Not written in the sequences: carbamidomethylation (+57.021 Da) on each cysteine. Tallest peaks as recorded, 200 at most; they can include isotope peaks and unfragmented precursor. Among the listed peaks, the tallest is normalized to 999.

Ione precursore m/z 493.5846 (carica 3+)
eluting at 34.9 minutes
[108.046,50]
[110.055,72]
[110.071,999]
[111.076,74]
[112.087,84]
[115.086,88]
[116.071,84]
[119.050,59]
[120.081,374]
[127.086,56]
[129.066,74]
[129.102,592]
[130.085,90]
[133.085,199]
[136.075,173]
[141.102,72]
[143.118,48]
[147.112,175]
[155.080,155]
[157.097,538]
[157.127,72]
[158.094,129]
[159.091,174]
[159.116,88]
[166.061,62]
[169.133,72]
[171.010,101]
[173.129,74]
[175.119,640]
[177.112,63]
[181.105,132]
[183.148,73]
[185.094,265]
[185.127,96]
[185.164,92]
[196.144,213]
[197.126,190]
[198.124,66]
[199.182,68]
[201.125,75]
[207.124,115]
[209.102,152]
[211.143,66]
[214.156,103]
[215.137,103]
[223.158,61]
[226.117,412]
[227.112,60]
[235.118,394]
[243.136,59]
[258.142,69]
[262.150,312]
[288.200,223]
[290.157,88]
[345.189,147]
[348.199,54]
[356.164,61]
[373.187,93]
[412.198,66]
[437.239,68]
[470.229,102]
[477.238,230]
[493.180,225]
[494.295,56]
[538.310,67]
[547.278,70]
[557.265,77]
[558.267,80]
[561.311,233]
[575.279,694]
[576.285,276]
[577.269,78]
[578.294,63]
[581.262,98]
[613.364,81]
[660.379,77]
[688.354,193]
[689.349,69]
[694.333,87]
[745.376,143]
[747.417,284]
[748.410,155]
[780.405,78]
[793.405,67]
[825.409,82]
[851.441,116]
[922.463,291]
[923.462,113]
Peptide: PSPGAFPHLPSESR
Assignment confidence: 0.99
Modifications: none
Calculated mass: 1477.7314 Da
Source protein: Rho GTPase-activating protein 23 (Arhgap23, Q69ZH9)
Species: Mus musculus
Observed mass: 1477.732 Da
Residues the ladder does not order: P1-S2, P3-F6, P10-E12
Ions assigned:
  175.119 y1
  262.150 y2
  575.279 y5
  688.354 y6
  825.409 y7
  922.463 y8
  185.094 b2
  557.265 b6
  158.094 y1-NH3
  373.187 y3-H2O
  157.097 a2
  226.117 int. PGA
  348.199 int. PHL
  110.071 Imm-H
  112.087 Imm-R-NH3
  120.081 Imm-F
  111.076 Imm-H isotope
  576.285 y5 isotope
  923.462 y8 isotope

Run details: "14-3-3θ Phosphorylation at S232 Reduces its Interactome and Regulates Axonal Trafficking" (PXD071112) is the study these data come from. The sample was taken from Mus musculus. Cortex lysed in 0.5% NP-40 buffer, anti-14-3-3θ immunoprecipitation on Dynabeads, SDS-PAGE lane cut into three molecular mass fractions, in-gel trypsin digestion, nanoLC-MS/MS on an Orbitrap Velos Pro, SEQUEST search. Experimental condition: material: cerebral cortex; genotype: 14-3-3θ S232A knock-in; sex: female; time: 3 months of age; extract: anti-14-3-3θ immunoprecipitation. The peptides result from digestion with trypsin. Tandem mass spectra were obtained on LTQ Orbitrap Velos by means of HCD fragmentation.